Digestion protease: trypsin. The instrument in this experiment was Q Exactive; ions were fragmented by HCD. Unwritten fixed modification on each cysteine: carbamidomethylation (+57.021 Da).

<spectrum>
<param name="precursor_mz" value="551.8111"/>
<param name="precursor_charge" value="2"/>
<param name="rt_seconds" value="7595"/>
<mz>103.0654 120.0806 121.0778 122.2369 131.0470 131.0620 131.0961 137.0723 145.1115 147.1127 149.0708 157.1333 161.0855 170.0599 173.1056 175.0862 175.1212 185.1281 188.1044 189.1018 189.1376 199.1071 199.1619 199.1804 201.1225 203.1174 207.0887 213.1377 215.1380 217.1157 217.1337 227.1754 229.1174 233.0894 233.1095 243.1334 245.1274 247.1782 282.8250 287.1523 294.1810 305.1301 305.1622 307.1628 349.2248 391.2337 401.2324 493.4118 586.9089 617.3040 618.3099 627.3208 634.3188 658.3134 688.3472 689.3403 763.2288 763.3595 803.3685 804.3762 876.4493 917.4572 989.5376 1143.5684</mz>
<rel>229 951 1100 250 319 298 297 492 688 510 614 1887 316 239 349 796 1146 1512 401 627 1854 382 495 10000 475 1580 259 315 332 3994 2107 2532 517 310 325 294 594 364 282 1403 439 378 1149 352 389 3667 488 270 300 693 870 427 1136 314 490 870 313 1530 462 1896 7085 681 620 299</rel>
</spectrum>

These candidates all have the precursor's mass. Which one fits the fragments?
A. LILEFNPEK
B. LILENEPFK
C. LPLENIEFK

B; LILENEPFK.

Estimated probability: 0.99
Peak annotations: 120.0806 F immonium, 147.1127 y1, 199.1804 a2, 215.1380 int(LE-CO), 217.1337 int(PF-CO), 227.1754 b2, 243.1334 int(LE), 245.1274 int(PF), 294.1810 y2, 391.2337 y3, 634.3188 y5, 763.3595 y6, 876.4493 y7, 989.5376 y8